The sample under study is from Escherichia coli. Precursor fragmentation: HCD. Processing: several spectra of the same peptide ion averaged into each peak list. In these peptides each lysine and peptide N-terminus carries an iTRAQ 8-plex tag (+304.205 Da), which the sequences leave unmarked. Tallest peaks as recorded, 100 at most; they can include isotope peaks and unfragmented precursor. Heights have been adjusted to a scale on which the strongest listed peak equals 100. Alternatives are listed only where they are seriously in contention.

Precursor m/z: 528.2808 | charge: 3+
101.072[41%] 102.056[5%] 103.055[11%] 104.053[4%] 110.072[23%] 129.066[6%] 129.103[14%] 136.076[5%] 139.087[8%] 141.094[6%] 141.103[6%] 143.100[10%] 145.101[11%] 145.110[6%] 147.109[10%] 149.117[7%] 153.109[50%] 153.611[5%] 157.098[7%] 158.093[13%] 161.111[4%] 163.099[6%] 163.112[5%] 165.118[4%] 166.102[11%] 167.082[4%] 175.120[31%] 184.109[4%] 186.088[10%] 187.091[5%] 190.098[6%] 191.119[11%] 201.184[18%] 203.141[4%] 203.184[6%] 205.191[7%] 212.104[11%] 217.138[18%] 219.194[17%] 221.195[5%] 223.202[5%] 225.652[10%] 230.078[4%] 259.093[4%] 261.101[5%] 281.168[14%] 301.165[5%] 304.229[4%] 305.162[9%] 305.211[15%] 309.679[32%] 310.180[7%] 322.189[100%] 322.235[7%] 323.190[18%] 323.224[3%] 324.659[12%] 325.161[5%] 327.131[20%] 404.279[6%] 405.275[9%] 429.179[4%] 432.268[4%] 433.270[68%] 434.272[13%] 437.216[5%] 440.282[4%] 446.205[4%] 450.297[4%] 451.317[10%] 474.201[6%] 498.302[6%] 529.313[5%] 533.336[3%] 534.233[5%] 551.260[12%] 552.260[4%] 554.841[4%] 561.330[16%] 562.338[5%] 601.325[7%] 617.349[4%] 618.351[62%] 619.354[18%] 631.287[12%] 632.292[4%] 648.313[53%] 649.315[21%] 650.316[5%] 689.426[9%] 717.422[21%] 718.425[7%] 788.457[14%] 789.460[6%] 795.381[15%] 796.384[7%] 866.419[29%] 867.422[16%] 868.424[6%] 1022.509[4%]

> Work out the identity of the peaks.
175.120: y1; 322.189: y2; 437.216: y3; 551.260: y4; 648.313: y5; 324.659: y5²⁺; 795.381: y6; 866.419: y7; 1022.509: y9; 433.270: b1; 561.330: b2; 618.351: b3; 717.422: b4; 788.457: b5; 158.093: y1-NH3; 305.162: y2-NH3; 534.233: y4-NH3; 631.287: y5-NH3; 601.325: b3-NH3; 405.275: a1; 533.336: a2; 689.426: a4; 129.103: internal GV-CO; 157.098: internal GV; 184.109: internal PN-CO; 186.088: internal QG; 212.104: internal PN; 230.078: internal ND; 327.131: internal PND; 474.201: internal FPND; 101.072: Q immonium; 305.211: tag ion; 323.190: y2 M+1; 325.161: y5²⁺ M+1; 434.272: b1 M+1; 552.260: y4 M+1; 562.338: b2 M+1; 619.354: b3 M+1; 632.292: y5-NH3 M+1; 649.315: y5 M+1; 650.316: y5 M+2; 718.425: b4 M+1; 789.460: b5 M+1; 796.384: y6 M+1; 867.422: y7 M+1; 868.424: y7 M+2

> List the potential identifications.
QQGVAFPNDFR
Confidence: almost certain, 99%

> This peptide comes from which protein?
Lysine--tRNA ligase, heat inducible (lysU, P0A8N5), residues 31 to 41.